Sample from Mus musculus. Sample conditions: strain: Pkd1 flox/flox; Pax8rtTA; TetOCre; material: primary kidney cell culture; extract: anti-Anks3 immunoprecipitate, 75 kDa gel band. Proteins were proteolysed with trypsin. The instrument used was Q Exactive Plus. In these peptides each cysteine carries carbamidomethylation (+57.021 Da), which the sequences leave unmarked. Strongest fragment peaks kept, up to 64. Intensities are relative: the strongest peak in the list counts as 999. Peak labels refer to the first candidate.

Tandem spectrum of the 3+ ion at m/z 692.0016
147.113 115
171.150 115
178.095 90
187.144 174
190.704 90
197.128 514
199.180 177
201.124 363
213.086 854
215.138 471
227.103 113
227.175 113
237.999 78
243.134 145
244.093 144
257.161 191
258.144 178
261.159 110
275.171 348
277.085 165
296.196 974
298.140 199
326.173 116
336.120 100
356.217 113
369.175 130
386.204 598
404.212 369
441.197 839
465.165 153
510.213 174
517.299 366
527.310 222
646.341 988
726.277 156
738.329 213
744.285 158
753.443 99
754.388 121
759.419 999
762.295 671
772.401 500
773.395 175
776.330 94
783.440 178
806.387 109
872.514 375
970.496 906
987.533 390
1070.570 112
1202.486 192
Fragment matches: 147.11 y1; 275.17 y2; 404.21 y3; 517.30 y4; 646.34 y5; 759.42 y6; 872.51 y7; 987.53 y8; 336.12 b3; 465.17 b4; 762.30 b7; 1202.49 b11; 257.16 y2-H2O; 258.14 y2-NH3; 386.20 y3-H2O; 970.50 y8-NH3; 744.29 b7-H2O; 199.18 int. LI-CO; 213.09 int. PD; 215.14 int. IE-CO; 227.10 int. EP; 227.18 int. LI; 243.13 int. IE; 277.09 int. M[+15.9949]E; 298.14 int. PEA; 326.17 int. PDL; 356.22 int. LIE; 441.20 int. PDLD
First choice: STM[+15.9949]EPEAPDLDLIEIEQK - 0.99
Mods: oxidation on M3 | Error: +0.3 ppm | Share of listed intensity explained: 68% | Bonds covered: 11 of 17 | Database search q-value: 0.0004 | Measured neutral mass: 2072.983 Da | Termini: one end was not made by the enzyme